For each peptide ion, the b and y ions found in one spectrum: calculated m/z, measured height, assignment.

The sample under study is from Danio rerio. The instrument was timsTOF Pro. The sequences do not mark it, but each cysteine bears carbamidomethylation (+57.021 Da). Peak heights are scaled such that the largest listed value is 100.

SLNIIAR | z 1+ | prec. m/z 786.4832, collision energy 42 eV
246.156, 20 [y2]
315.166, 68 [b3]
428.250, 100 [b4]
472.324, 50 [y4]
541.334, 52 [b5]
586.367, 56 [y5]
612.372, 40 [b6]

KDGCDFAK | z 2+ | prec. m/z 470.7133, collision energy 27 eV
244.129, 100 [b2]
365.218, 46 [y3]
480.245, 49 [y4]
576.208, 92 [b5]
697.297, 13 [y6]
723.277, 18 [b6]
794.314, 9 [b7]
812.324, 43 [y7]

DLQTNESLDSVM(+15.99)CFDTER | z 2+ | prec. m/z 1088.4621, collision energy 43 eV
357.177, 67 [b3]
405.209, 45 [y3]
458.225, 16 [b4]
520.236, 51 [y4]
572.267, 55 [b5]
701.310, 42 [b6]
788.342, 40 [b7]
827.335, 35 [y6]
901.426, 100 [b8]
974.371, 33 [y7]
1016.453, 87 [b9]
1275.498, 78 [y10]

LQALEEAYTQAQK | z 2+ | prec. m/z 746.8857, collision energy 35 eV
242.150, 18 [b2]
313.187, 36 [b3]
346.208, 10 [y3]
555.314, 11 [b5]
575.315, 100 [y5]
684.356, 21 [b6]
738.378, 43 [y6]
809.415, 36 [y7]
938.458, 53 [y8]
1067.500, 8 [y9]
1180.584, 20 [y10]
1251.622, 35 [y11]

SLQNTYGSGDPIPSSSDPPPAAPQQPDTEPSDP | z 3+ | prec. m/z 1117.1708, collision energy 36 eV
318.130, 21 [y3]
415.182, 100 [y4]
443.225, 52 [b4]
544.225, 94 [y5]
544.273, 42 [b5]
645.273, 30 [y6]
707.336, 58 [b6]
764.357, 33 [b7]
851.389, 64 [b8]
857.352, 15 [y8]
908.411, 46 [b9]
985.411, 46 [y9]
1023.438, 34 [b10]
1210.522, 13 [y11]
1233.575, 52 [b12]
1417.659, 27 [b14]

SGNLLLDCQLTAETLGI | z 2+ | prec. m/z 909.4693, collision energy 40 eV
259.104, 100 [b3]
302.207, 39 [y3]
372.188, 56 [b4]
403.255, 45 [y4]
485.272, 42 [b5]
532.298, 39 [y5]
598.356, 42 [b6]
603.335, 20 [y6]
704.383, 12 [y7]
713.383, 31 [b7]
817.467, 10 [y8]
873.413, 34 [b8]
945.525, 19 [y9]
1001.472, 23 [b9]
1114.556, 26 [b10]
1215.604, 21 [b11]
1333.667, 22 [y12]

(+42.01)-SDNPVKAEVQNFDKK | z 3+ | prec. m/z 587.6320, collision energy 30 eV
275.208, 24 [y2]
326.177, 29 [y5(2+)]
342.172, 11 [b6(2+)]
359.120, 52 [b3]
390.206, 68 [y6(2+)]
390.235, 10 [y3]
439.740, 23 [y7(2+)]
442.211, 18 [b8(2+)]
456.173, 32 [b4]
504.261, 29 [y8(2+)]
537.303, 46 [y4]
539.780, 52 [y9(2+)]
555.241, 20 [b5]
603.828, 37 [y10(2+)]
651.346, 28 [y5]
653.362, 30 [y11(2+)]
683.336, 39 [b6]
701.888, 100 [y12(2+)]
754.373, 35 [b7]
758.910, 41 [y13(2+)]
779.405, 58 [y6]
807.892, 49 [b14(2+)]
816.423, 40 [y14(2+)]
878.473, 34 [y7]
883.416, 68 [b8]
982.484, 18 [b9]
1007.516, 35 [y8]
1078.553, 24 [y9]
1110.543, 20 [b10]
1206.648, 30 [y10]
1224.585, 35 [b11]

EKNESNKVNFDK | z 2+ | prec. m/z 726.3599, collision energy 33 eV
258.145, 55 [b2]
262.140, 98 [y2]
372.188, 18 [b3]
409.208, 95 [y3]
501.230, 75 [b4]
523.251, 100 [y4]
588.262, 52 [b5]
622.320, 15 [y5]
702.305, 60 [b6]
750.414, 42 [y6]
830.400, 40 [b7]
864.457, 38 [y7]
929.469, 52 [b8]
951.489, 22 [y8]
1043.512, 55 [b9]
1080.532, 15 [y9]
1194.575, 17 [y10]
1305.607, 52 [b11]